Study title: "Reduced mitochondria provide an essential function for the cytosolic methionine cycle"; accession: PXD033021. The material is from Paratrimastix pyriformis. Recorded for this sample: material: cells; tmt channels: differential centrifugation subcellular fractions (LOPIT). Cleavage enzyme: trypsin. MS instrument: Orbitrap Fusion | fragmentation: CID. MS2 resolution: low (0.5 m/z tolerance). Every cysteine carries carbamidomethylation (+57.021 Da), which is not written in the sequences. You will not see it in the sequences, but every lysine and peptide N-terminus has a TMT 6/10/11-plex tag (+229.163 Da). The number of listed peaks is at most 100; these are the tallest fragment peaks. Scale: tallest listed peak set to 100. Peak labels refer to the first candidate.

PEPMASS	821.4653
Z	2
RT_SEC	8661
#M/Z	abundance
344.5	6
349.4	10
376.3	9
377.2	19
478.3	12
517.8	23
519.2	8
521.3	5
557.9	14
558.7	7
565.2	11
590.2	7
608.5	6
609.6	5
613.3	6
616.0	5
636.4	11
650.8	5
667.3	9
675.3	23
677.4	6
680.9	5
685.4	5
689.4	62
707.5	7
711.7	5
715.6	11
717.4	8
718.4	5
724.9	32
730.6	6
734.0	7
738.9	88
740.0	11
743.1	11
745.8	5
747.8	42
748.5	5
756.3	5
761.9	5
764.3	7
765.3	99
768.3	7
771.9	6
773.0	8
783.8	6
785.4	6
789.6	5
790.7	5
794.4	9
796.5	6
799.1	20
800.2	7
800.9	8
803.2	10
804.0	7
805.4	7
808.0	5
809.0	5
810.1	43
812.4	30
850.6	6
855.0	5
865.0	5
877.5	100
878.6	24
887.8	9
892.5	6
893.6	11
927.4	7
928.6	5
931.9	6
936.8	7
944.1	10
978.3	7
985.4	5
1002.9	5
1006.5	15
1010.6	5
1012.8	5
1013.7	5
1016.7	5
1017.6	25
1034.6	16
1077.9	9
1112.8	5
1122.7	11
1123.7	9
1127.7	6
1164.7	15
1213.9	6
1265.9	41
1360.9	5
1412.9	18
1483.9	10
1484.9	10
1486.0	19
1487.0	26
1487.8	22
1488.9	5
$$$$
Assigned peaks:
- y7, 877.5
- y8 +E, 1006.5
- y10 +SA, 1164.7
- y11 +T, 1265.9
- b1 +F, 377.2
- b2 +T, 478.3
- b4 +SA, 636.4
- b5 +E, 765.3
- b7 +IR, 1034.6
- b7^2+, 517.8
- b10^2+ +PVF, 689.4
- b11^2+ +V, 738.9
- b7-H2O, 1016.7
- b7-NH3, 1017.6
- p-H2O^2+, 812.4
- y7 M+1, 878.6
Peptide matches:
  FTSAEIRPVFVF, 0.99
Modifications: only the fixed ones; Chemical formula: C77[13C]4H121N16[15N]O19; Theoretical neutral mass: 1640.9129 Da; Precursor error: +1.9 ppm; Explained intensity: 43%; Backbone bonds with an ion: 7 of 11; Species: Paratrimastix pyriformis; Precursor neutral mass: 1640.916 Da; Order taken from the database: S3-A4, I6-R7, P8-F10